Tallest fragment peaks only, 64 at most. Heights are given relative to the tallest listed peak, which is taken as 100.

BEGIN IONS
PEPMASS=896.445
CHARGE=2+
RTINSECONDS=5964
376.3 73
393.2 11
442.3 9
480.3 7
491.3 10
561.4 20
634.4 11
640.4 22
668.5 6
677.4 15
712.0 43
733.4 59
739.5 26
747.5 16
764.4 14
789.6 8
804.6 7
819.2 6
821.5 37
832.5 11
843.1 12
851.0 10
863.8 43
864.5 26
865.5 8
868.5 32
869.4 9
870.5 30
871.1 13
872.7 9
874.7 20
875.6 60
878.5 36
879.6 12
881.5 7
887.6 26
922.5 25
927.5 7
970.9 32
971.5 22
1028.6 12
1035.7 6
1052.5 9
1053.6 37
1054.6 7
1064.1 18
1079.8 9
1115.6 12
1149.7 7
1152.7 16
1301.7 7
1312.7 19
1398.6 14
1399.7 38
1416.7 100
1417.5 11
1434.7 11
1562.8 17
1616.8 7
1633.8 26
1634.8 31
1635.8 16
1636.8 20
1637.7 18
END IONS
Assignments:
y1: 376.3
b1: 393.2
b2: 480.3
y2: 491.3
b3: 640.4
y3: 677.4
b4: 739.5
y4-NH3: 747.5
y4: 764.4
y5: 821.5
b5: 870.5
p-H2O++: 887.6
y6: 922.5
b6: 971.5
b7: 1028.6
y7-H2O: 1035.7
y7: 1053.6
y7 iso1: 1054.6
b8: 1115.6
y8: 1152.7
b9: 1301.7
y9: 1312.7
b10-H2O: 1398.6
y10: 1399.7
b10: 1416.7
b10 iso1: 1417.5
Match: (tmt)-YSC(cam)VMTGSWDK(tmt)
Chance of being right: 0.99
Formula: C73[13C]8H124N16[15N]2O23S2
Theoretical neutral mass: 1790.8737 Da
Bond coverage: 10 of 10
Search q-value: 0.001
Species: Homo sapiens
Neutral mass: 1790.875 Da
Termini: one end was not made by the enzyme
Stretches of unproven order: none

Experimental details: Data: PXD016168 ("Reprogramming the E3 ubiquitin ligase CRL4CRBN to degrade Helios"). The biological source of the sample is Homo sapiens. Sample details: run type: fraction series; strain: Jurkat; material: cells; health: T-cell acute lymphoblastic leukemia cell line; time: 4 hours; tmt channels: vehicle (DMSO) x3, ALV1 1 µM, ALV2 1 µM; fraction: 11. Protease for the digest: trypsin. Setup: Orbitrap Fusion Lumos, CID. Fragments were measured at unit resolution, so match them within 0.5 m/z.